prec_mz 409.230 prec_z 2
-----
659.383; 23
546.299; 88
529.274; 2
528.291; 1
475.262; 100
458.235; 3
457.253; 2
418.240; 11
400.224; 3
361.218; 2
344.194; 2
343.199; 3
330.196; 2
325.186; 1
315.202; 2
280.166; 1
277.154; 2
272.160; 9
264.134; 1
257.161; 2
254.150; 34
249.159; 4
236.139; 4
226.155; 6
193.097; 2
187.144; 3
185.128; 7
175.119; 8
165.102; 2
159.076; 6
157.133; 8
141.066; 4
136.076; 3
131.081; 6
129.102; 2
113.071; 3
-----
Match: GTLAGGSVR 0.99
Mods: none | Elemental formula: C33H60N12O12 | Matched intensity: 90% | Backbone bonds with an ion: 6 of 8 | Species: Homo sapiens | Observed mass: 816.445 Da
Peak annotations:
m/z 475.262: y5
m/z 546.299: y6
m/z 254.150: b3-H2O
m/z 659.383: y7
m/z 418.240: y4
m/z 272.160: b3
m/z 175.119: y1
m/z 157.133: LA-CO internal
m/z 185.128: LA internal
m/z 159.076: b2
m/z 131.081: a2
m/z 141.066: b2-H2O
m/z 458.235: y5-NH3
m/z 343.199: b4
m/z 315.202: a4
m/z 529.274: y6-NH3
m/z 330.196: y7²⁺
m/z 361.218: y3
m/z 344.194: y3-NH3
m/z 457.253: y5-H2O
m/z 257.161: y2-NH3
m/z 325.186: b4-H2O
m/z 528.291: y6-H2O

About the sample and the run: The sample material stems from Homo sapiens. Protein cleavage by trypsin. Fragmentation technique: HCD.